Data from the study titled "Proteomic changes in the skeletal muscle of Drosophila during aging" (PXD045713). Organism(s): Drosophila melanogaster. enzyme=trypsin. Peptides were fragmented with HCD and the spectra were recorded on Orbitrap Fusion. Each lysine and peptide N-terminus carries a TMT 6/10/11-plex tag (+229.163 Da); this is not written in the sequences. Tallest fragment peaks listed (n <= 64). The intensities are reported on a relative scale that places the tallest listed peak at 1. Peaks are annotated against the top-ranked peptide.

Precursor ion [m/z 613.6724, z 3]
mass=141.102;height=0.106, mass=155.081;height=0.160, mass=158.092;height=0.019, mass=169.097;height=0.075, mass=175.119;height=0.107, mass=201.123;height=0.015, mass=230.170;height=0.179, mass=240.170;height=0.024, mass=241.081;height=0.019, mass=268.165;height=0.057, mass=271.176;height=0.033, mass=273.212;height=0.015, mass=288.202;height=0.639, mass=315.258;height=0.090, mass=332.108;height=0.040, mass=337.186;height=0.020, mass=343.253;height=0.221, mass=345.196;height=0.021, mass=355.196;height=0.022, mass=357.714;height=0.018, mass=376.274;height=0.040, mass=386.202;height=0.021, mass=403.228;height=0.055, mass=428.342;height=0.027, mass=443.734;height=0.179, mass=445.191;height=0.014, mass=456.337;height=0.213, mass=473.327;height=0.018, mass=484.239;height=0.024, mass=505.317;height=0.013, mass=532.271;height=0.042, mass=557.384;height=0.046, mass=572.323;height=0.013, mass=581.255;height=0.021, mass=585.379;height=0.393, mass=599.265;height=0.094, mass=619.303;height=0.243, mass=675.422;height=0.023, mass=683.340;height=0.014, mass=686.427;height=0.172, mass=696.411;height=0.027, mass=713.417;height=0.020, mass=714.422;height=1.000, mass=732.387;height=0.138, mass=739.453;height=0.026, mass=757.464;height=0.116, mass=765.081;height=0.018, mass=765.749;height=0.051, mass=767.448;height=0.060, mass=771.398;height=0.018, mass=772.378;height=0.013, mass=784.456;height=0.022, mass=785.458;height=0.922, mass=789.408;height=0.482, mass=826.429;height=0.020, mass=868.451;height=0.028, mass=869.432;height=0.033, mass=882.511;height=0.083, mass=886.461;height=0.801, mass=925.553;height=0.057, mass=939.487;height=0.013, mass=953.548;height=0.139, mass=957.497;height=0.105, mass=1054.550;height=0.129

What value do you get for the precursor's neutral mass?
It is 1837.995 Da, since (m/z − 1.00728) × 3 gives that value.

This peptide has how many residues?
A total of 15 residues.

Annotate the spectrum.
m/z 175.119: y1
m/z 288.202: y2
m/z 403.228: y3
m/z 532.271: y4
m/z 619.303: y5
m/z 732.387: y6
m/z 789.408: y7
m/z 886.461: y8
m/z 443.734: y8^2+
m/z 957.497: y9
m/z 1054.550: y10
m/z 343.253: b1
m/z 456.337: b2
m/z 585.379: b3
m/z 714.422: b4
m/z 785.458: b5
m/z 882.511: b6
m/z 953.548: b7
m/z 158.092: y1-NH3
m/z 271.176: y2-NH3
m/z 386.202: y3-NH3
m/z 771.398: y7-H2O
m/z 772.378: y7-NH3
m/z 868.451: y8-H2O
m/z 869.432: y8-NH3
m/z 939.487: y9-H2O
m/z 683.340: y13-H2O^2+
m/z 696.411: b4-H2O
m/z 767.448: b5-H2O
m/z 315.258: a1
m/z 428.342: a2
m/z 557.384: a3
m/z 686.427: a4
m/z 757.464: a5
m/z 925.553: a7
m/z 141.102: int(AP-CO)
m/z 155.081: int(PG)
m/z 169.097: int(AP)
m/z 201.123: int(LS)
m/z 268.165: int(PGL)
m/z 332.108: int(SED)
m/z 337.186: int(APAP)
m/z 355.196: int(PGLS)
m/z 445.191: int(LSED)
m/z 484.239: int(PGLSE)
m/z 599.265: int(PGLSED)
m/z 230.170: cleaved tag

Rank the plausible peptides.
IIEEAPAPGLSEDLR
Reliability: 0.99
Could also be: none found

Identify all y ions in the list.
y1, y2, y3, y4, y5, y6, y7, y8, y9 and y10.

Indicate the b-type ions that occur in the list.
b1, b2, b3, b4, b5, b6 and b7.

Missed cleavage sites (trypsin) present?
The peptide contains none.